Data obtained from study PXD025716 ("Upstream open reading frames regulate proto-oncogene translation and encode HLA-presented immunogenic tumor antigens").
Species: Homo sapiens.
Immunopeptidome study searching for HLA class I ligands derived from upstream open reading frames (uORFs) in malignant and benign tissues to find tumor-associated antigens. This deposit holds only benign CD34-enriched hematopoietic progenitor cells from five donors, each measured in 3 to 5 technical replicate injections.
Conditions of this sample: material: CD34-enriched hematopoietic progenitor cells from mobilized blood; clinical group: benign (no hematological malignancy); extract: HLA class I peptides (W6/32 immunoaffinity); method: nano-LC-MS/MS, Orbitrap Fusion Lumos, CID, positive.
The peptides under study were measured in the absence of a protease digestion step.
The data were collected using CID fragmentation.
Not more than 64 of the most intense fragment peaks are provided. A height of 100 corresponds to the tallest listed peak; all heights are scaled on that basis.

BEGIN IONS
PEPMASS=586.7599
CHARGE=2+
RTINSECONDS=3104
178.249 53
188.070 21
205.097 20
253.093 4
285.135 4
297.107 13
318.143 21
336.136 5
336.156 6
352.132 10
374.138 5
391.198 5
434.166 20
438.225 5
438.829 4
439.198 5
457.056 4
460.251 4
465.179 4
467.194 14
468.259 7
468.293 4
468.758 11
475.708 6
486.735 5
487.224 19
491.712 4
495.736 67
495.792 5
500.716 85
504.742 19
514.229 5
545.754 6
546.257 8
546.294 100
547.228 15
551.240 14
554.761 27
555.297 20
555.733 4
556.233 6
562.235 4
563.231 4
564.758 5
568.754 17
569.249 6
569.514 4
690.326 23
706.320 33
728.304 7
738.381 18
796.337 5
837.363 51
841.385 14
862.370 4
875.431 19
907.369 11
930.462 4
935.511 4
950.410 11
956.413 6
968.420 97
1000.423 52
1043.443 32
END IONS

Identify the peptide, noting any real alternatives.
ATYM(+15.99)KPEMW (very likely) / ATYMKPEM(+15.99)W (long shot)

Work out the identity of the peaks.
968.420: b8; 500.716: y7++; 1000.423: y7; 837.363: y6; 554.761: precursor-CH4SO++; 690.326: y5; 318.143: b3-H2O; 205.097: y1; 551.240: y8++; 950.410: b8-H2O; 475.708: b8-H2O++; 336.156: b3; 336.136: y2; 439.198: internal YM(+15.99)K; 465.179: y3; 562.235: y4; 491.712: y7-H2O++
Likely also present: KSDLFFHDY/2 at m/z 586.27, with 297.107: y2; 434.166: y3; 728.304: y5; 738.381: b6; 841.385: y6; 956.413: y7; 1043.443: y8